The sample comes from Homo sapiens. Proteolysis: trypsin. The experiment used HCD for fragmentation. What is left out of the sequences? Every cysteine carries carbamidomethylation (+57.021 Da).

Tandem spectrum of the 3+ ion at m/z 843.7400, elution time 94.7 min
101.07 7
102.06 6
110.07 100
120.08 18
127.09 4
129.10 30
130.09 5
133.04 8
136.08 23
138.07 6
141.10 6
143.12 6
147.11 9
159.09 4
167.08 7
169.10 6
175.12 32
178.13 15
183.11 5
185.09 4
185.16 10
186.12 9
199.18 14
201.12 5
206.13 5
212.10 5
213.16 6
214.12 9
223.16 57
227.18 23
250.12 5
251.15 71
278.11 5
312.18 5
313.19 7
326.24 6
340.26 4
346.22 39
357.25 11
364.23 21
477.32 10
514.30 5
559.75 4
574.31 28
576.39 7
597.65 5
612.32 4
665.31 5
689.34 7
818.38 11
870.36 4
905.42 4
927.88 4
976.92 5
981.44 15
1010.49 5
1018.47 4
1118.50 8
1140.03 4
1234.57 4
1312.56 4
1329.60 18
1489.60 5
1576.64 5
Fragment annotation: y1 at 175.12, y2 at 312.18, y3(2+) at 206.13, y4 at 574.31, y5 at 689.34, y6 at 818.38, y7 at 981.44, y8 at 1118.50, y8(2+) at 559.75, y10 at 1329.60, y10(2+) at 665.31, y12 at 1576.64, y13(2+) at 870.36, y14(2+) at 927.88, y18(2+) at 1140.03, b2 at 251.15, b3 at 364.23, b4 at 477.32, b5 at 576.39, y10-NH3 at 1312.56, b3-H2O at 346.22, a2 at 223.16, int LV-CO at 185.16, int LI-CO at 199.18, int PN at 212.10, int LV at 213.16, int LI at 227.18, int ILV at 326.24, int LIL at 340.26, E immonium at 102.06, H immonium at 110.07, C(cam) immonium at 133.04, Y immonium at 136.08
Likeliest peptide: HLILVVN(deam)YSCPNHYEDYVHR, strong, 90%; alternatively HLILVVNYSCPNHYEDYVHR selected as M+1, very weak, 5%
The extra dalton could be deamidation or an isotope peak.
Modifications: deamidation on N7
Chemical formula: C114H165N31O33S
Species: Homo sapiens
Neutral mass: 2528.198 Da
Stretches of unproven order: H1-L2, S9-C10, P11-N12